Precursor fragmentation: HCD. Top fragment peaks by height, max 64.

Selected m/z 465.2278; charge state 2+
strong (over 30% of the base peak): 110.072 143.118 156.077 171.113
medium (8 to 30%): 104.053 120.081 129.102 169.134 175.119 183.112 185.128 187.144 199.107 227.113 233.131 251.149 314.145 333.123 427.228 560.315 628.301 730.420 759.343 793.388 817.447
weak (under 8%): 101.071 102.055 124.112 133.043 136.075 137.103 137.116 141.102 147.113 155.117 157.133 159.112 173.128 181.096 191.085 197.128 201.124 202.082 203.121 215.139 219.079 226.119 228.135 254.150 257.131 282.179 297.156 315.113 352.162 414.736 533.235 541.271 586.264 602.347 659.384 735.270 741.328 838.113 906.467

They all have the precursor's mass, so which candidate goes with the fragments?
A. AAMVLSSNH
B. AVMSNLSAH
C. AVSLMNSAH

B fits best.

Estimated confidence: confident, 99%
Peak identities:
imm M 104.053
imm H 110.072
a2 143.118
y1 156.077
b2 171.113
int. LS-CO 173.128
int. LS-H2O 183.112
int. MS-CO 191.085
int. LS 201.124
int. SN 202.082
int. MS 219.079
y2 227.113
int. NL 228.135
y3 314.145
int. MSN-H2O 315.113
int. MSN 333.123
y4 427.228
y5 541.271
y6 628.301
y7-H2O 741.328
y7 759.343